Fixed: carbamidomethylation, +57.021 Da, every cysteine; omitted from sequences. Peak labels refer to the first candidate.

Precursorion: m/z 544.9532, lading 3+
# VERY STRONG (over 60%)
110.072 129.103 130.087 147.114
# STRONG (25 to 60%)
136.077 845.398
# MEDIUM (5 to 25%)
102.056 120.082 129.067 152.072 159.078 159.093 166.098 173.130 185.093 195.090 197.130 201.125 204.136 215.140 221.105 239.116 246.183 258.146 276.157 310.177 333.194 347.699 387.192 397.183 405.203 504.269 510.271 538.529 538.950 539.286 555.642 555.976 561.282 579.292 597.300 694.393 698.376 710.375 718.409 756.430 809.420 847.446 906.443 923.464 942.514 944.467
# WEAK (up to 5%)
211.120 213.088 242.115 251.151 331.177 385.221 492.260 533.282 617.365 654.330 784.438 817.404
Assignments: 147.114 y1 +K; 310.177 y2 +Y; 694.393 y5 +DRL; 347.699 y5²⁺; 809.420 y6 +N[Deamidated]; 923.464 y7 +N; 239.116 b2 +HT; 397.183 b4 +TG; 510.271 b5 +L; 597.300 b6 +S; 129.103 y1-H2O; 130.087 y1-NH3; 906.443 y7-NH3; 221.105 b2-H2O; 492.260 b5-H2O; 579.292 b6-H2O; 211.120 a2; 538.950 p-H2O³⁺; 159.078 int. TG; 173.130 int. LS-CO; 201.125 int. LS; 258.146 int. GLS; 385.221 int. DRL; 110.072 immonium H; 136.077 immonium Y; 539.286 p-H2O³⁺ iso1
Sequence: HTTGLSLNN[Deamidated]DRLYK (prob. 98%)
Molecular formula: C70H113N21O24
Precursor error: +6.8 ppm
Backbone bonds with an ion: 9 of 13
Species: Homo sapiens
Observed mass: 1631.838 Da

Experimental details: Sample organism: Homo sapiens. Conditions of this sample: method: Q Exactive, LC-MS/MS. Peptide fragmentation: HCD.